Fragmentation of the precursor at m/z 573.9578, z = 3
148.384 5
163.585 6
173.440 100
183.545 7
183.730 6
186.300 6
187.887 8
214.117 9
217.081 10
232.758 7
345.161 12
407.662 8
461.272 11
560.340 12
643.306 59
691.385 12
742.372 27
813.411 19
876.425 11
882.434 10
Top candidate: [Acetyl]-IRDTDVASEMVNLSK [80%]
Observed mass: 1718.852 Da
Assignments: 461.27 is y4; 560.34 is y5; 691.39 is y6; 214.12 is b3++; 643.31 is b5; 742.37 is b6; 813.41 is b7; 882.43 is b8-H2O; 217.08 is int(DT); 345.16 is int(MVN)

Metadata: Organism(s): Clostridioides difficile 630. Experimental condition: strain: 630; material: cell lysate; extract: RNA-bait pull-down eluate (streptavidin beads). Peptides were produced with trypsin as the protease. Run on Orbitrap Fusion, fragmented with HCD.